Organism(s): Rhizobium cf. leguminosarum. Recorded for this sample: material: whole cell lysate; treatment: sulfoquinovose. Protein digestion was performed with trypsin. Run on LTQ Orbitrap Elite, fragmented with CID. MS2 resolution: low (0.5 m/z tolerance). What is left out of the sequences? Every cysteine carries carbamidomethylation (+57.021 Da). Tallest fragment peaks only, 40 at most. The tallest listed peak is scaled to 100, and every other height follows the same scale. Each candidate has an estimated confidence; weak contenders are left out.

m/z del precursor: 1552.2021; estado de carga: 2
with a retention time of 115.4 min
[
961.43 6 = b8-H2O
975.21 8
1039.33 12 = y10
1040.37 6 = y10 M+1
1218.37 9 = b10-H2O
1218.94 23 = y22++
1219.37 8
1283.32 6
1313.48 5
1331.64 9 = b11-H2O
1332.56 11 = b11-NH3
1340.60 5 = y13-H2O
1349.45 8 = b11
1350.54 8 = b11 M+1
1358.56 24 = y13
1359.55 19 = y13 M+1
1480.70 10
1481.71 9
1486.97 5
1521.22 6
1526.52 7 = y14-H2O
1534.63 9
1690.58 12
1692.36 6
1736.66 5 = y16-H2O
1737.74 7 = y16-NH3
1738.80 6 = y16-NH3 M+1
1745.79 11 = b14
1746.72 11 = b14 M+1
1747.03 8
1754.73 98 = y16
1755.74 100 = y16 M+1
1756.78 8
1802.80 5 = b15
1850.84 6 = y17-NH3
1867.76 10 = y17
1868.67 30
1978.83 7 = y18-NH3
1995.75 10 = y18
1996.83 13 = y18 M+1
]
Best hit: EFDEFPTLEQLPLWGFDGSSTM[Oxidation]QAEGR (confidence 90%)
Formula: C138H199N33O47S
Monoisotopic mass: 3102.3917 Da
Mass error: -0.7 ppm
Intensity explained: 77%
Bonds covered: 7 of 26
Precursor neutral mass: 3102.390 Da
Residues the ladder does not order: E1-F5, P6-E9, P12-W14, F16-D17, G18-R27